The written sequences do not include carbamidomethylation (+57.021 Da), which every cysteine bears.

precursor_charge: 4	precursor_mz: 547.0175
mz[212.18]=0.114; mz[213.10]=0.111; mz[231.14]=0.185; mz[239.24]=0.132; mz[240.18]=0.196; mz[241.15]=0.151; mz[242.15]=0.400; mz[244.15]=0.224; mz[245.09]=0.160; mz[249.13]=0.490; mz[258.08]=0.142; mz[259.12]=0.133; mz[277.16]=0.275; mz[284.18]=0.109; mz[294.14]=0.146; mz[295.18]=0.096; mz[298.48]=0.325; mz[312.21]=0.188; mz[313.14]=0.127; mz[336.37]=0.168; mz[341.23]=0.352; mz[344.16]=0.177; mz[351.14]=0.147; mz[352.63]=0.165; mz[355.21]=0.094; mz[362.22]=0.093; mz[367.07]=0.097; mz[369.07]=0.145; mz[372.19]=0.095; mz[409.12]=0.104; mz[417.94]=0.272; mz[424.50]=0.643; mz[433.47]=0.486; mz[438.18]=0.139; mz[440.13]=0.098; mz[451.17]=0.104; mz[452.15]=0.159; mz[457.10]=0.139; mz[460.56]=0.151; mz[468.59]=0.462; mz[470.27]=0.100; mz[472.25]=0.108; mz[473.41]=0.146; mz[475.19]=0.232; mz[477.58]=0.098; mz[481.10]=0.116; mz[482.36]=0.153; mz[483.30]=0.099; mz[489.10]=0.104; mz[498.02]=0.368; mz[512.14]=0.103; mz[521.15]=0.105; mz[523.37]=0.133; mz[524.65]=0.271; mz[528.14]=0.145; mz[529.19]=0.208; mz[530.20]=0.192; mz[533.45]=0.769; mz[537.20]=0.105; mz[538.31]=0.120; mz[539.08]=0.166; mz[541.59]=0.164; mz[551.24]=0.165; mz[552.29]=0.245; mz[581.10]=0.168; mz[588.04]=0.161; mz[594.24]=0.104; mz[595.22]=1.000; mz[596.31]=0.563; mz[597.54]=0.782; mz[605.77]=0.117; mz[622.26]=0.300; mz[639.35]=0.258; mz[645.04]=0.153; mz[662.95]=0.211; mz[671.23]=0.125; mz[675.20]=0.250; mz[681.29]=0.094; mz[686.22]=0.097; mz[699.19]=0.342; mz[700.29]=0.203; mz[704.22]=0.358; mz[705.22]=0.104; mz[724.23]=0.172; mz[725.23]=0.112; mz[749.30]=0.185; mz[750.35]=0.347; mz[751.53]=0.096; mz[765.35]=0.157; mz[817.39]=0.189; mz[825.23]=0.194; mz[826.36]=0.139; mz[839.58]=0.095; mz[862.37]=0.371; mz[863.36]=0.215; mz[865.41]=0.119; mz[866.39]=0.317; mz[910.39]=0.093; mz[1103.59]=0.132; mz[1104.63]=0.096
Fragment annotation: y2 at 312.21 | y3 at 498.02 | y8^2+ at 541.59 | b5 or b9^2+ at 552.29 | y4 at 595.22 | y9^2+ at 605.77 | b6-H2O or b11^2+ at 681.29 | b6 at 699.19 | b6 13C at 700.29 | y5 at 724.23 | y12^2+ at 817.39 | y6 at 825.23 | b7 at 862.37 | b7 13C at 863.36 | b9 at 1103.59 | b9 13C at 1104.63
Suggested sequence: LEHTAFYLQEQTEPWHR (prob. 0.99)
Mods: none
Monoisotopic mass: 2184.0389 Da
Mass error: +0.9 ppm
Backbone bonds with an ion: 10 of 16
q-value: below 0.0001
Protein: Polyketide synthase PksR (pksR, O31784)

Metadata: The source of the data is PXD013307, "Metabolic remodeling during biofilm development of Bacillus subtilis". The origin of the sample is Bacillus subtilis subsp. subtilis NCIB 3610 = ATCC 6051 = DSM 10. Experimental condition: strain: NCIB 3610; material: pellicle biofilm cells; time: 32 h. Cleaved with trypsin. Which fragmentation method? HCD. Fragment masses are of low resolution, good to about 0.5 m/z.